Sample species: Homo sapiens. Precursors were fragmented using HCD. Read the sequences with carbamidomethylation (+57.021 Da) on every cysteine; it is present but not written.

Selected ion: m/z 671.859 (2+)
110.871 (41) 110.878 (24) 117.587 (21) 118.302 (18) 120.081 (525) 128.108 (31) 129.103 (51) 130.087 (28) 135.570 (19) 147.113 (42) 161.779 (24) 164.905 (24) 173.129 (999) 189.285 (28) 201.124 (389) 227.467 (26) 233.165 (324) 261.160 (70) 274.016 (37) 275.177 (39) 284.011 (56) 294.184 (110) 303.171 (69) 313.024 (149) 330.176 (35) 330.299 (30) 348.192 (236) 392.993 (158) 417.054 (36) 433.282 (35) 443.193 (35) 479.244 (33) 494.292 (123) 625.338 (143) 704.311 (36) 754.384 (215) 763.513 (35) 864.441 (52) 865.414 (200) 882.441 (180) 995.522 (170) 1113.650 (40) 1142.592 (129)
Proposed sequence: SIFLQEMSLFK (confidence 0.99)
Mods: none
Chemical formula: C63H99N13O17S
Theoretical neutral mass: 1341.7003 Da
Explained intensity: 79%
From protein: Reticulophagy regulator 1 (RETREG1, Q9H6L5)
Taxon: Homo sapiens
Labelled peaks: 173.129 [a2] | 120.081 [immonium F] | 201.124 [b2] | 233.165 [internal IF-CO] | 348.192 [b3] | 754.384 [y6] | 865.414 [y7-NH3] | 882.441 [y7] | 995.522 [y8] | 625.338 [y5] | 1142.592 [y9] | 494.292 [y4] | 294.184 [y2] | 261.160 [internal IF] | 864.441 [y7-H2O] | 129.103 [y1-H2O] | 147.113 [y1] | 130.087 [y1-NH3]